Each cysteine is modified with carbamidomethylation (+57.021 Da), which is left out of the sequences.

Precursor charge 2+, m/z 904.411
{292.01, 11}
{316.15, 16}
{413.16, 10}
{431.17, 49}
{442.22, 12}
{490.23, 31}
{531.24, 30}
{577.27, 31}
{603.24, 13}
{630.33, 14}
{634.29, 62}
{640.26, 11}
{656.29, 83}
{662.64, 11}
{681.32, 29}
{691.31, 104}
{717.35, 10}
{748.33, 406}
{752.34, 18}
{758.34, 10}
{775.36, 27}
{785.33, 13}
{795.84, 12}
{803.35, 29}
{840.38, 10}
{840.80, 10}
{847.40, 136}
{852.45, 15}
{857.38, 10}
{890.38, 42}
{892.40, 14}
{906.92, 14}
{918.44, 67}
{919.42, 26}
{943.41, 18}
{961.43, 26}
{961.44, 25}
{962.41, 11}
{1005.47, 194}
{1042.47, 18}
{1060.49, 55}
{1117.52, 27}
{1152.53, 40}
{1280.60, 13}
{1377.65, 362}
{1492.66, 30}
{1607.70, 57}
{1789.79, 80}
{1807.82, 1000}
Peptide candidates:
* SIDDPQFSAVGGGSNSNR, probability 0.99
Modified residues: none
Formula: C73H114N24O30
Theoretical neutral mass: 1806.8133 Da
Taxon: Caulobacter vibrioides
Precursor neutral mass: 1806.807 Da
Stretches of unproven order: S1-I2, N15-R18
Assigned peaks: 490.23: y4 | 577.27: y5 | 634.29: y6 | 691.31: y7 | 748.33: y8 | 847.40: y9 | 918.44: y10 | 1005.47: y11 | 1152.53: y12 | 1280.60: y13 | 1377.65: y14 | 1492.66: y15 | 1607.70: y16 | 316.15: b3 | 431.17: b4 | 656.29: b6 | 803.35: b7 | 890.38: b8 | 961.43: b9 | 1060.49: b10 | 1117.52: b11 | 795.84: y16-NH3++ | 785.33: b7-H2O | 943.41: b9-H2O | 1042.47: b10-H2O | 775.36: a7 | 1807.82: prec | 630.33: int. PQFSAV

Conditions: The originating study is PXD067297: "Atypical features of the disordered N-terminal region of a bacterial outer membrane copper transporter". In terms of species, the sample is from Caulobacter vibrioides NA1000. Sample conditions: strain: NA1000; medium: PYE. The digest was prepared with trypsin. Instrument used: timsTOF Pro.